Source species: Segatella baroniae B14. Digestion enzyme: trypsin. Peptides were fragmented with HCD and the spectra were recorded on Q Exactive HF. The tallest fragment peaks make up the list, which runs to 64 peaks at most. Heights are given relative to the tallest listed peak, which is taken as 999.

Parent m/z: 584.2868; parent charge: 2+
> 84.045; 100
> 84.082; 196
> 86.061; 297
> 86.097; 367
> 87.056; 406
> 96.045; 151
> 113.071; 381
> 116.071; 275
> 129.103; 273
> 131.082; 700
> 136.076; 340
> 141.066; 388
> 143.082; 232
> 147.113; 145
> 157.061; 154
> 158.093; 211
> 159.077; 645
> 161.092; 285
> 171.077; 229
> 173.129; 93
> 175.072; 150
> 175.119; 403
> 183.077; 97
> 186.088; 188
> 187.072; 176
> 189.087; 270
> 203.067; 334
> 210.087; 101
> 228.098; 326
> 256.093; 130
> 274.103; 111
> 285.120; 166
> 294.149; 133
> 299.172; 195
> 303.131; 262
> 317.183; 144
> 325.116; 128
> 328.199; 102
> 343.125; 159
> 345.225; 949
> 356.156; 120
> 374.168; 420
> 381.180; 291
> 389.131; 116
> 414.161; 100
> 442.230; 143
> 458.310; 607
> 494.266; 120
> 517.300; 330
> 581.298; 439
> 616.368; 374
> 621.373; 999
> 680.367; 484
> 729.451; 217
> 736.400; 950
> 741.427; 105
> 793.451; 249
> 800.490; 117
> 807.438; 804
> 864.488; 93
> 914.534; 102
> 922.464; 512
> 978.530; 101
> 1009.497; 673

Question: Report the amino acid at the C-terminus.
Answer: Arginine (R)

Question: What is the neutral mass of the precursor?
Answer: 1166.559 Da, obtained as 2 × (m/z − 1.00728).

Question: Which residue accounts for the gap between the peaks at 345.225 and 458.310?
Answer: They sit 113.085 apart, and that matches leucine or isoleucine (L/I) (residue mass 113.084).

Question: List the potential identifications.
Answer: GTSDADYIGIR
Match probability: 0.99

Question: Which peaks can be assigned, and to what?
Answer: y5 621.373, y6 736.400, y3 345.225, y7 807.438, a2 131.082, y9 1009.497, b2 159.077, y4 458.310, y8 922.464, y1 175.119, b2-H2O 141.066, immonium L/I 86.097, immonium Y 136.076, SD internal 203.067, b3-H2O 228.098, y1-NH3 158.093, DA internal 187.072, b4-H2O 343.125, SD-CO internal 175.072, SDA-H2O internal 256.093, SDAD internal 389.131, SDA internal 274.103, y3-NH3 328.199, b5-H2O 414.161
Likely interfering peptide: STNALVSLSM[Oxidation]K, charge 2, m/z 583.81; its peaks: y1 147.113, b2 189.087, y2 294.149, b3 303.131, b4 374.168, y3 381.180, y4 494.266, y5 581.298, y6 680.367, y7 793.451, y8 864.488, y9 978.530